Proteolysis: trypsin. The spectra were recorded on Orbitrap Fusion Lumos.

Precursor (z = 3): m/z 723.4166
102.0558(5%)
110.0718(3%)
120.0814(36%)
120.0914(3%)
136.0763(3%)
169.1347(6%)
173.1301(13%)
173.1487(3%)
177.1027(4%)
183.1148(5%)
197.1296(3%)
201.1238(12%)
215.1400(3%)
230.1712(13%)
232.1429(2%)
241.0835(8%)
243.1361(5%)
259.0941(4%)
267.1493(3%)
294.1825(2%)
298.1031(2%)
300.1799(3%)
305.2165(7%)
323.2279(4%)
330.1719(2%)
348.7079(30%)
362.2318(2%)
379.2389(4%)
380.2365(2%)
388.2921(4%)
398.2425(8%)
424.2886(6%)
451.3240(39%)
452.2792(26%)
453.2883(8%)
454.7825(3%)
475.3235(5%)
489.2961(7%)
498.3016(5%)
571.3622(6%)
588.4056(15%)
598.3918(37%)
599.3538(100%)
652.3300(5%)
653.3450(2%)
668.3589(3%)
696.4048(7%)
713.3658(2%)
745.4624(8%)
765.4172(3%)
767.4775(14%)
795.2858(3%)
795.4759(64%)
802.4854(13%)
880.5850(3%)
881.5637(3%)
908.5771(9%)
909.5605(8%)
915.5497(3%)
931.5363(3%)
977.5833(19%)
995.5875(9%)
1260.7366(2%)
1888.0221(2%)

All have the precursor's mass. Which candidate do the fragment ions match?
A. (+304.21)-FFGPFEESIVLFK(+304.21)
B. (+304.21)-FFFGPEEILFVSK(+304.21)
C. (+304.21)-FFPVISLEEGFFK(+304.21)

Answer: C

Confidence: 99%
Peak annotations:
| m/z | ion |
|---|---|
| 451.3240 | y1+ |
| 598.3918 | y2+ |
| 745.4624 | y3+ |
| 802.4854 | y4+ |
| 931.5363 | y5+ |
| 452.2792 | b1+ |
| 599.3538 | b2+ |
| 696.4048 | b3+ |
| 795.4759 | b4+ |
| 908.5771 | b5+ |
| 995.5875 | b6+ |
| 977.5833 | b6-H2O+ |
| 424.2886 | a1+ |
| 571.3622 | a2+ |
| 767.4775 | a4+ |
| 169.1347 | int. PV-CO |
| 173.1301 | int. IS-CO |
| 183.1148 | int. IS-H2O |
| 197.1296 | int. PV |
| 201.1238 | int. IS |
| 215.1400 | int. LE-CO |
| 241.0835 | int. EE-H2O |
| 243.1361 | int. LE |
| 259.0941 | int. EE |
| 102.0558 | immonium E |
| 120.0814 | immonium F |
| 305.2165 | whole tag |